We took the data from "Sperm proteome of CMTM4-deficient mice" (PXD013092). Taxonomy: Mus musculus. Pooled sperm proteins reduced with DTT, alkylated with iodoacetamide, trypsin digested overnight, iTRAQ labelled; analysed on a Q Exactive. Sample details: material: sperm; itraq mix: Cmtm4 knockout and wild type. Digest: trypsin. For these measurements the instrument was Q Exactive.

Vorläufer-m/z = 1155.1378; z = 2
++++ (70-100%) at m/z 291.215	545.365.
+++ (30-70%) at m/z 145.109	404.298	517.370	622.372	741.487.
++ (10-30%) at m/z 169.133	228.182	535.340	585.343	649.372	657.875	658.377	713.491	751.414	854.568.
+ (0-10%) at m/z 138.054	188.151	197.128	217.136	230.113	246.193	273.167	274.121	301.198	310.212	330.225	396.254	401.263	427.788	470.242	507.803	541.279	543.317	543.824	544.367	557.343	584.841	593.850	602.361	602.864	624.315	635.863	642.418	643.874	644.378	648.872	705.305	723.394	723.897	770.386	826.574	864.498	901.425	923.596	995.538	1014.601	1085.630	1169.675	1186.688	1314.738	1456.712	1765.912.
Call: (+144.10)-AGK(+144.10)PVIC(+57.02)ATQMLESMIK(+144.10), probability 99%
Elemental formula: C92[13C]9H177N24[15N]3O27S3 | Precursor error: -3.1 ppm | Intensity explained: 81% | Bonds covered: 15 of 16 | Source protein: Pyruvate kinase PKM (Pkm, P52480) | Protein positions: 320-336 | Protein's organism: Mus musculus | Precursor neutral mass: 2308.261 Da | Residues whose order the peaks leave open: A1-G2
Marked peaks: 291.22 y1 +K(+144.10), 404.30 y2 +I, 535.34 y3 +M, 622.37 y4 +S, 751.41 y5 +E, 864.50 y6 +L, 995.54 y7 +M, 273.17 b2 +(+144.10)-AG, 545.37 b3 +K(+144.10), 642.42 b4 +P, 741.49 b5 +V, 854.57 b6 +I, 1014.60 b7 +C(+57.02), 1085.63 b8 +A, 543.32 b8 2+, 1186.69 b9 +T, 593.85 b9 2+, 1314.74 b10 +Q, 657.88 b10 2+, 723.39 b11 2+ +M, 584.84 b9-H2O 2+, 648.87 b10-H2O 2+, 188.15 a1, 517.37 a3, 713.49 a5, 826.57 a6, 169.13 internal PV-CO, 197.13 internal PV, 230.11 internal TQ, 274.12 internal IC(+57.02), 310.21 internal PVI, 330.23 internal GK(+144.10), 470.24 internal PVIC(+57.02), 541.28 internal PVIC(+57.02)A, 145.11 intact tag, 543.82 b8 2+ M+1, 649.37 b10-H2O 2+ M+1, 658.38 b10 2+ M+1, 723.90 b11 2+ M+1